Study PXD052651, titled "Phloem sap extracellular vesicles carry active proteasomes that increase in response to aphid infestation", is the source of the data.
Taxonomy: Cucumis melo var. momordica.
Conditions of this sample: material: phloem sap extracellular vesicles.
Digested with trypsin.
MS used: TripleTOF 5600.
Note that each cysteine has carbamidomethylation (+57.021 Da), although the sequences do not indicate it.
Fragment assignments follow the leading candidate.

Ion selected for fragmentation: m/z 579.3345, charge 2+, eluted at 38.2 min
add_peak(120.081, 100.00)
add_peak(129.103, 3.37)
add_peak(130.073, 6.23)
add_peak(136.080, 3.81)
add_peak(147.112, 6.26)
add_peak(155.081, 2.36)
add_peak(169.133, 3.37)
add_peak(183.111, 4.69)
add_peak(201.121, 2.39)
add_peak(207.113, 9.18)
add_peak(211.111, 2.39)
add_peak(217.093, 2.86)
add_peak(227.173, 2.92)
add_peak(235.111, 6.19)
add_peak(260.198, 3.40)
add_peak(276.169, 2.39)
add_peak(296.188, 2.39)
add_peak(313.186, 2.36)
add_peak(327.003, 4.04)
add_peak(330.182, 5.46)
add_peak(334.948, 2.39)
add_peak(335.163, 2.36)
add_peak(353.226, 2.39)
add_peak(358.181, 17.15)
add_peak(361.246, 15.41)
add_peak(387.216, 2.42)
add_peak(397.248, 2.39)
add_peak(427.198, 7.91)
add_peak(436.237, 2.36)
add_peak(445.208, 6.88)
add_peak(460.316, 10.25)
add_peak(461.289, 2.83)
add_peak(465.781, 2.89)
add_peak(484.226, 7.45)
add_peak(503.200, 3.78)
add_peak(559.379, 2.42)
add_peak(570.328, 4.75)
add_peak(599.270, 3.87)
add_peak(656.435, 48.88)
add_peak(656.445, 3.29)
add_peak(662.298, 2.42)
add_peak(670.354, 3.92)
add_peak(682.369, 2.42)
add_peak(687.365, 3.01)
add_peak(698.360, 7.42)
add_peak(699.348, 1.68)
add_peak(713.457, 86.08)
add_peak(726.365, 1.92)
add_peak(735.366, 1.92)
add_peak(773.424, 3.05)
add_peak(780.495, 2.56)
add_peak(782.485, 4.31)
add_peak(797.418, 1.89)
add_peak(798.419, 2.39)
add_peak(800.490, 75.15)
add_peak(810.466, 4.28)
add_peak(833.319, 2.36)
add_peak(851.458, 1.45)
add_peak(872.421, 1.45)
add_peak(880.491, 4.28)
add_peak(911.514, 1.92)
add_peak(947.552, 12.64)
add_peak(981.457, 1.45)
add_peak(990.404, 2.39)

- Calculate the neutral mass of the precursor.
  Multiplying (m/z − 1.00728) by 2 gives a neutral mass of 1156.654 Da.

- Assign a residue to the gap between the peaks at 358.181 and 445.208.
  Delta = 87.027; match: serine (S) (residue mass 87.032).

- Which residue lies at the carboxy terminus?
  Lysine, i.e. K.

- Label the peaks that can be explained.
  y1 +K = 147.112; y2 +L = 260.198; y3 +T = 361.246; y4 +V = 460.316; y5 +V = 559.379; y6 +P = 656.435; y7 +G = 713.457; y8 +S = 800.490; y9 +F = 947.552; b2 +[Gln->pyro-Glu]-QV = 211.111; b3 +F = 358.181; b4 +S = 445.208; b7 +GPV = 698.360; b8 +V = 797.418; y1-H2O = 129.103; y8-H2O = 782.485; b4-H2O = 427.198; b5-H2O = 484.226; a2 = 183.111; a3 = 330.182; a7 = 670.354; precursor-H2O++ = 570.328; int. GP = 155.081; int. PVVT = 397.248; imm(F) = 120.081

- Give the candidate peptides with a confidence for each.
  [Gln->pyro-Glu]-QVFSGPVVTLK (99%)

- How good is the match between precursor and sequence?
  Using the theoretical m/z of 579.3319, one obtains an error of +4.5 ppm.